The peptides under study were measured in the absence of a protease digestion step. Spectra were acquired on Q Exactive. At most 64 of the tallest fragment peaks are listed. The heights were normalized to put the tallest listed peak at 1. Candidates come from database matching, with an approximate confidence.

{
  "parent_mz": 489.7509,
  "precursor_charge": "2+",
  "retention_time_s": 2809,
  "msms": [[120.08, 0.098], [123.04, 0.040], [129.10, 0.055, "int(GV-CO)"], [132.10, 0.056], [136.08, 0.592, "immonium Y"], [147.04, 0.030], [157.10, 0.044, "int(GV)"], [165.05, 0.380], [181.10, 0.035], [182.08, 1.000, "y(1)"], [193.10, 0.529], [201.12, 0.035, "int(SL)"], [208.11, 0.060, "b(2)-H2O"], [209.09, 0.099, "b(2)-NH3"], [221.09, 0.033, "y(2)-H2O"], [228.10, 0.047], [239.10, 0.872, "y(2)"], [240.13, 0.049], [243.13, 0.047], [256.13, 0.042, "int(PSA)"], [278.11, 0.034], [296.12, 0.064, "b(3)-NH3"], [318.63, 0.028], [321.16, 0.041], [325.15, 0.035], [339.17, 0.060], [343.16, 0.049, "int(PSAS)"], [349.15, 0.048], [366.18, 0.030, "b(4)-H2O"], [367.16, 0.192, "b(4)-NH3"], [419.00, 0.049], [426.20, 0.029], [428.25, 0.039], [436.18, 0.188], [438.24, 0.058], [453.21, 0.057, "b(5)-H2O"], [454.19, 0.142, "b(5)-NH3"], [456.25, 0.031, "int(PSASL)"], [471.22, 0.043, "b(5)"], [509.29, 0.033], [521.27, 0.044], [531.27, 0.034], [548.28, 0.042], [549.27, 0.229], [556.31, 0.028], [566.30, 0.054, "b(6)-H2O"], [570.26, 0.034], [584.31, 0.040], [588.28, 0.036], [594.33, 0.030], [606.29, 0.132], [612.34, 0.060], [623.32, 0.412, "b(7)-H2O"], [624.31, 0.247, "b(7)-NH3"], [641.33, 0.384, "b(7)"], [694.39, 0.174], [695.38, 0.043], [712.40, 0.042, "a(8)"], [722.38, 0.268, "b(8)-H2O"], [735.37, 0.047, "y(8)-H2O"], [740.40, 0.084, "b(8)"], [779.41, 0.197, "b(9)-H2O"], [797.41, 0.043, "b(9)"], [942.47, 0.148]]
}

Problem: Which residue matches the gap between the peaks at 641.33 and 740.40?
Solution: The spacing of 99.07 matches valine (V), whose residue mass is 99.07.

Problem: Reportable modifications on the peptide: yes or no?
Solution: No, none to report.

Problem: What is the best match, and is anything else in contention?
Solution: {"QPSASLGVGY": "99%"}

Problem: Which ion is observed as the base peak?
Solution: m/z 182.08 is assigned as y(1), that is, the last residue (Y), charge 1+.

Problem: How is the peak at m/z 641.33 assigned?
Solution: m/z: 641.33 | Ion: b(7) | Description: the first 7 residues (QPSASLG), charge 1+

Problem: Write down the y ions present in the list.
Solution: y1 and y2.

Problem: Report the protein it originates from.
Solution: RNA-binding protein 14 (RBM14, Q96PK6), residues 252 to 261.